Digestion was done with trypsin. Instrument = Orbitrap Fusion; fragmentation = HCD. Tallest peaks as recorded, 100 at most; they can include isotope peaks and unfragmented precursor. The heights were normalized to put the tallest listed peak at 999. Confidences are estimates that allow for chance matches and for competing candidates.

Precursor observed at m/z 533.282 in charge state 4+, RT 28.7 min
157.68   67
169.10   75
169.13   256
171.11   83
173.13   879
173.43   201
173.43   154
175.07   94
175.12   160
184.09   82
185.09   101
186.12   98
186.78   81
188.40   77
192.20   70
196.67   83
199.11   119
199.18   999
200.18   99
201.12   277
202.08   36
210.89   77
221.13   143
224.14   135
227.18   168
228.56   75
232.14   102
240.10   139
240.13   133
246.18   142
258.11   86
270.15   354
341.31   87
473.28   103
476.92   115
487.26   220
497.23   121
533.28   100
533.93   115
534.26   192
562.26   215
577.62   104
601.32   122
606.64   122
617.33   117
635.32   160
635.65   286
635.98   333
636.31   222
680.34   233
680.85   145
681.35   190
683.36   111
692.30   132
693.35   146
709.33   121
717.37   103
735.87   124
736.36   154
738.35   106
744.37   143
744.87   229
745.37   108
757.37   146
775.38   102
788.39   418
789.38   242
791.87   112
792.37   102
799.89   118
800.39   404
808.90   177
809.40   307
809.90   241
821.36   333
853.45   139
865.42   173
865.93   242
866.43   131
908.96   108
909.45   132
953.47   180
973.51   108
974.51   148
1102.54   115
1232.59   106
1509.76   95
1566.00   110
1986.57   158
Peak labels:
| m/z | ion |
|---|---|
| 246.18 | y2 |
| 617.33 | y5 |
| 788.39 | y7 |
| 973.51 | y9 |
| 487.26 | y9(2+) |
| 1102.54 | y10 |
| 680.34 | y12(2+) |
| 744.37 | y13(2+) |
| 808.90 | y14(2+) |
| 908.96 | y16(2+) |
| 635.32 | y17(3+) |
| 227.18 | b2 |
| 735.87 | y13-NH3(2+) |
| 799.89 | y14-H2O(2+) |
| 800.39 | y14-NH3(2+) |
| 199.18 | a2 |
| 533.28 | precursor(4+) |
| 200.18 | a2 iso1 |
| 635.65 | y17(3+) iso1 |
| 635.98 | y17(3+) iso2 |
| 636.31 | y17(3+) iso3 |
| 680.85 | y12(2+) iso1 |
| 681.35 | y12(2+) iso2 |
| 736.36 | y13-NH3(2+) iso1 |
| 809.40 | y14(2+) iso1 |
| 809.90 | y14(2+) iso2 |
| 909.45 | y16(2+) iso1 |
Call: ILSSIEQKEEGKGNEQNVK
Reliability: 99%
Mods: none
Molecular formula: C89H152N26O34
Observed mass: 2129.099 Da